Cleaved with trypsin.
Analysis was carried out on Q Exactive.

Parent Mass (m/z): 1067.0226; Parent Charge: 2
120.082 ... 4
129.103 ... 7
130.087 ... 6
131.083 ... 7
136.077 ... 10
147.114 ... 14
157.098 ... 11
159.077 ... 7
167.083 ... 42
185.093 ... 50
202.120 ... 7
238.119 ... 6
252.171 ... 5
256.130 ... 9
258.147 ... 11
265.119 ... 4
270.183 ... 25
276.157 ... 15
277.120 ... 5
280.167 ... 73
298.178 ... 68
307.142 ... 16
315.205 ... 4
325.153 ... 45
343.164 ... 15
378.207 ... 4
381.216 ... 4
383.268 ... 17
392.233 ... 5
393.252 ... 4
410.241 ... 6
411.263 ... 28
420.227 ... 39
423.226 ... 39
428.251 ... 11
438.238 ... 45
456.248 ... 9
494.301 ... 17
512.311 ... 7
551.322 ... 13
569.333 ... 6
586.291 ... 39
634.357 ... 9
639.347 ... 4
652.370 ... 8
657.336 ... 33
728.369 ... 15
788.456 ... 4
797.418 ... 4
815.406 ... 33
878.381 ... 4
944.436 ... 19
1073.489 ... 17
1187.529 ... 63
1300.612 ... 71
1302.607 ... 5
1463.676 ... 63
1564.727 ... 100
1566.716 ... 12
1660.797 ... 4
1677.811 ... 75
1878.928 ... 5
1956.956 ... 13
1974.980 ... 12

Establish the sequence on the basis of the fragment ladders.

Charge 2+ and m/z 1067.0226 put the neutral mass of the precursor at 2132.031 Da.

y ladder as read from the C-terminus, with water plus a proton (19.018) as the base:
y1 147.114: +128.096 = K
y2 276.157: +129.043 = E
y3 423.226: +147.069 = F
y4 586.291: +163.065 = Y
y6 728.369: +142.078 = tentatively A + A
y7 815.406: +87.037 = S
y8 944.436: +129.030 = E
y9 1073.489: +129.053 = E
y10 1187.529: +114.040 = N
y11 1300.612: +113.083 = L/I
y12 1463.676: +163.064 = Y
y13 1564.727: +101.051 = T
y14 1677.811: +113.084 = L/I
y? 1974.980: +297.169 = a gap, not read here
Last y ion to MH+: 158.06 = a gap that fits A + S, or G + T (order open)

b series (read from the N-terminus; start 1.007, a proton):
b2 159.077: +158.070 = a gap that fits A + S, or G + T (order open)
b3 256.130: +97.053 = P
b4 343.164: +87.034 = S
b5 456.248: +113.084 = L/I
b6 569.333: +113.085 = L/I

From these steps alone: <158.070>PSLLTYLNEES<142.078>YFEK. Mass does not tell L from I, so L stands for either.

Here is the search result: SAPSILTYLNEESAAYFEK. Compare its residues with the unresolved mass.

SA accounts for the 158.070 gap (calc. 158.069).
AA accounts for the 142.078 gap (calc. 142.074).
Whole peptide: calculated 2132.031 Da, measured 2132.031.

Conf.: 0.99
Ions assigned:
| m/z | ion |
|---|---|
| 1564.727 | y13 |
| 1677.811 | y14 |
| 280.167 | PSI-H2O internal |
| 1300.612 | y11 |
| 298.178 | PSI internal |
| 1187.529 | y10 |
| 1463.676 | y12 |
| 185.093 | PS internal |
| 325.153 | b4-H2O |
| 438.238 | b5-H2O |
| 167.083 | PS-H2O internal |
| 423.226 | y3 |
| 586.291 | y4 |
| 815.406 | y7 |
| 411.263 | PSIL internal |
| 944.436 | y8 |
| 1073.489 | y9 |
| 343.164 | b4 |
| 728.369 | y6 |
| 276.157 | y2 |
| 147.114 | y1 |
| 1956.956 | y17-H2O |
| 551.322 | b6-H2O |
| 1974.980 | y17 |
| 157.098 | PS-CO internal |
| 258.147 | y2-H2O |
| 428.251 | a5 |
| 136.077 | immonium Y |
| 256.130 | b3 |
| 456.248 | b5 |
| 652.370 | b7-H2O |
| 131.083 | a2 |
| 129.103 | y1-H2O |
| 512.311 | PSILT internal |
| 159.077 | b2 |
| 569.333 | b6 |
| 130.087 | y1-NH3 |
| 238.119 | b3-H2O |
| 277.120 | FE internal |
| 120.082 | immonium F |
| 1660.797 | y14-NH3 |
| 265.119 | TY internal |
| 378.207 | LTY internal |